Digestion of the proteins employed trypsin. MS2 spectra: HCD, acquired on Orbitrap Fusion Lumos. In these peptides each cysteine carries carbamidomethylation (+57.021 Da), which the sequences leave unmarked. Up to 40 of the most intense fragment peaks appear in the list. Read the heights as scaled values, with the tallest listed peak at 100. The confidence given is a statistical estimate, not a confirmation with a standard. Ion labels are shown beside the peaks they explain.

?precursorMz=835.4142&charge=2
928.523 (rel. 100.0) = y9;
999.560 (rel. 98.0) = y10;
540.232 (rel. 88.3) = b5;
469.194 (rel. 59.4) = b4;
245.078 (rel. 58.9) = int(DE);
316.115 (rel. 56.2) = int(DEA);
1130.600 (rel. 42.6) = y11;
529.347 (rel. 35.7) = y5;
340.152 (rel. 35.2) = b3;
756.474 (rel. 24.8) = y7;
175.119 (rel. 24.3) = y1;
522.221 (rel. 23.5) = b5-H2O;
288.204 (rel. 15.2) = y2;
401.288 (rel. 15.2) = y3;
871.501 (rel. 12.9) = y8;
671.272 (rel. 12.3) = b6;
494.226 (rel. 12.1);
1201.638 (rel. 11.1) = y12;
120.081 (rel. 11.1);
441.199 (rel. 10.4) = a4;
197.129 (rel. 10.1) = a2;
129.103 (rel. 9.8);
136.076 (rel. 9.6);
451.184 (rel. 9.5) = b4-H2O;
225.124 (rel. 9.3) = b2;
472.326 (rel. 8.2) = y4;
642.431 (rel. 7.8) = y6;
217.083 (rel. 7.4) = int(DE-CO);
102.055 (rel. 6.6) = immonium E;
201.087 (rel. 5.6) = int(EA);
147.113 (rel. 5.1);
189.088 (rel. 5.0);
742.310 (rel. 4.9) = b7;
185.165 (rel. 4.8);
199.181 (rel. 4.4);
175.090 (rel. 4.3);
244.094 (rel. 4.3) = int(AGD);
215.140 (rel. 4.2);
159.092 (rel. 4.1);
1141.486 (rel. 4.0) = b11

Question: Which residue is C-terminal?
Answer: Residue: arginine (R).

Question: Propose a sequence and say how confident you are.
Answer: {"[Gln->pyro-Glu]-QLDEAMAGDNIGALLR": 0.99}